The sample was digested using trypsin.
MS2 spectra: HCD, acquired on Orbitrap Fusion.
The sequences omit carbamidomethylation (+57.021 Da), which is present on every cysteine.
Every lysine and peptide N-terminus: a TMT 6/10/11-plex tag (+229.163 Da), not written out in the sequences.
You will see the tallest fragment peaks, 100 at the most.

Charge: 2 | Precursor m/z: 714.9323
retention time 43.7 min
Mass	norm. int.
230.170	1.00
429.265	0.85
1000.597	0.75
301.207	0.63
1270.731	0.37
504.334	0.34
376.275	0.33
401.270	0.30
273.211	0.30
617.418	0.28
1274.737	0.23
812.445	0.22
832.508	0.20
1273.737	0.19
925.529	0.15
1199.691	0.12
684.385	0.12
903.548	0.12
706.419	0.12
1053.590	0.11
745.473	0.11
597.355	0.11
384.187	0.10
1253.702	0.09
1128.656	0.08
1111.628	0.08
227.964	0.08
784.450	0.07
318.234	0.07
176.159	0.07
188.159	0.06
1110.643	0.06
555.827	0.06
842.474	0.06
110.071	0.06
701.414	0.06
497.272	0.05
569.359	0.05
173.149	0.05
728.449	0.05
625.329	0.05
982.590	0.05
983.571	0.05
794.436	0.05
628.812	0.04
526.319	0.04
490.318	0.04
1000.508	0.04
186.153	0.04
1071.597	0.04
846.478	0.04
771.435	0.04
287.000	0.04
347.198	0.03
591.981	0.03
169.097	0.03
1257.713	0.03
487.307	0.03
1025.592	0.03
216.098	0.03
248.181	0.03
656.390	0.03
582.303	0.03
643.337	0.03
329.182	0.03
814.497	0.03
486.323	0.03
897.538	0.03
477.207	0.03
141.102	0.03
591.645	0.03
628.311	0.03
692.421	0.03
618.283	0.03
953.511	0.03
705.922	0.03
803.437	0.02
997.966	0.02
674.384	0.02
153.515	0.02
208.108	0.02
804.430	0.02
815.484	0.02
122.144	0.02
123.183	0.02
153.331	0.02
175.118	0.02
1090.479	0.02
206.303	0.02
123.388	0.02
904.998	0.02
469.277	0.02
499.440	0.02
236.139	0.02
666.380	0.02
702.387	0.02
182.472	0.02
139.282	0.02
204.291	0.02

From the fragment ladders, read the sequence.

The precursor ion at m/z 714.9323 carries charge 2+, so its neutral mass is 1427.850 Da.

The y ladder begins at 19.018 (water plus a proton) and is read from the C-terminus:
y1 376.275: +357.257 = K(+229.16)
y2 504.334: +128.059 = Q
y3 617.418: +113.084 = L/I
y4 745.473: +128.055 = Q
y5 832.508: +87.035 = S
y6 903.548: +71.040 = A
y7 1000.597: +97.049 = P
y8 1128.656: +128.059 = Q
The gap from the last y ion to the whole peptide (MH+) is 300.20, which corresponds to A with the terminal +229.16

b series, read from the N-terminus, beginning at a proton (1.007):
b1 301.207: +300.200 = A with the terminal +229.16
b2 429.265: +128.058 = Q
b3 526.319: +97.054 = P
b4 597.355: +71.036 = A
b5 684.385: +87.030 = S
b6 812.445: +128.060 = Q
b7 925.529: +113.084 = L/I
b8 1053.590: +128.061 = Q
From the final b ion to the full peptide (MH+, water subtracted): 357.26 = K(+229.16)

The matching sequence is AQPASQLQK, which has a calculated mass of 1427.850 Da. The ladders do not distinguish L from I.

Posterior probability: 0.99
Peak identities:
ion	m/z
internal PA-CO	141.102
internal PA	169.097
internal SQ	216.098
intact tag	230.170
a1	273.211
b1	301.207
internal SQL	329.182
y1	376.275
internal QPAS	384.187
a2	401.270
b2	429.265
y2-H2O	486.323
y2-NH3	487.307
internal PASQL	497.272
y2	504.334
b3	526.319
y8-H2O++	555.827
a4	569.359
b4	597.355
y3	617.418
internal PASQLQ	625.329
a5	656.390
b5-H2O	666.380
b5	684.385
precursor-H2O++	705.922
precursor-NH3++	706.419
y4-NH3	728.449
y4	745.473
a6	784.450
b6-H2O	794.436
b6	812.445
y5-H2O	814.497
y5-NH3	815.484
y5	832.508
a7	897.538
y6	903.548
b7	925.529
y7-H2O	982.590
y7-NH3	983.571
y7	1000.597
a8	1025.592
b8	1053.590
y8-H2O	1110.643
y8-NH3	1111.628
y8	1128.656